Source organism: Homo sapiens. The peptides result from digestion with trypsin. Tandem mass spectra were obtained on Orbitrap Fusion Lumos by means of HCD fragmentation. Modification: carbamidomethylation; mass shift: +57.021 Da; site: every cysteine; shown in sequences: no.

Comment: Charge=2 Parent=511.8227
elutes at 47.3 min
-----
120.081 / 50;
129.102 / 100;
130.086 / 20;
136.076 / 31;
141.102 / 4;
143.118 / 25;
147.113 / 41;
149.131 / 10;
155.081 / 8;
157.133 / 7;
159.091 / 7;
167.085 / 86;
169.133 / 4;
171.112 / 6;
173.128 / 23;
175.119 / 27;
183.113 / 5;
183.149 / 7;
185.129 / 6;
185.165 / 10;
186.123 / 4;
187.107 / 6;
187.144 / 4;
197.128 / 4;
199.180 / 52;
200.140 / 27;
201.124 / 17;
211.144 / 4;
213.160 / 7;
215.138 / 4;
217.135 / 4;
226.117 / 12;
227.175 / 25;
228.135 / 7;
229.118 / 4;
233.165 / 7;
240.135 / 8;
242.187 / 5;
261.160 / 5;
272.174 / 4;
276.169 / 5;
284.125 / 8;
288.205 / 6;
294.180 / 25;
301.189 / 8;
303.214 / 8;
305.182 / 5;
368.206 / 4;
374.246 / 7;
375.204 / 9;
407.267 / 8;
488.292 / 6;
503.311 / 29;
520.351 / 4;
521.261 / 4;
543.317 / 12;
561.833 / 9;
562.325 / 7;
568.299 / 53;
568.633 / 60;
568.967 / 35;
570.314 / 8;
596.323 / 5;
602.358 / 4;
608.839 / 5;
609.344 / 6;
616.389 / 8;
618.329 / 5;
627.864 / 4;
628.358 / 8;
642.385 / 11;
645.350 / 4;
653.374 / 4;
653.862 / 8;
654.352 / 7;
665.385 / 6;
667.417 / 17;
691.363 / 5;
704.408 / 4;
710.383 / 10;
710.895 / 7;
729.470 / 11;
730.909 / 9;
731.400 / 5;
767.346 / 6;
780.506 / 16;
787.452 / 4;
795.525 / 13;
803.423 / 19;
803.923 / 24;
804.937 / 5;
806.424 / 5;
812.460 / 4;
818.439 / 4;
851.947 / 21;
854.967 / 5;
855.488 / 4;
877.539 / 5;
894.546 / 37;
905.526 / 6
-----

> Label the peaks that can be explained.
120.081 = Imm-F; 129.102 = y1-H2O; 130.086 = y1-NH3; 147.113 = y1; 226.117 = b2-NH3; 276.169 = y2-H2O; 294.180 = y2; 374.246 = int. IFL; 375.204 = int. NIF; 407.267 = y3; 488.292 = int. NIFL; 503.311 = parent-NH3++; 520.351 = y4; 616.389 = b5; 667.417 = y5; 729.470 = b6; 780.506 = y6; 894.546 = y7

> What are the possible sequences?
KNIFLLFK
Certainty: confident, 99%
Also possible: n/a

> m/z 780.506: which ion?
Ion: y6. m/z: 780.506. Corresponds to the last 6 residues (IFLLFK), charge 1+.

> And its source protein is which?
Double-stranded RNA-specific adenosine deaminase (ADAR, P55265), residues 1159 to 1166.

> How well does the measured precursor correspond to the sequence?
m/z (calc) = 511.8235; error = -1.6 ppm.

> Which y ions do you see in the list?
y1, y2, y3, y4, y5, y6 and y7.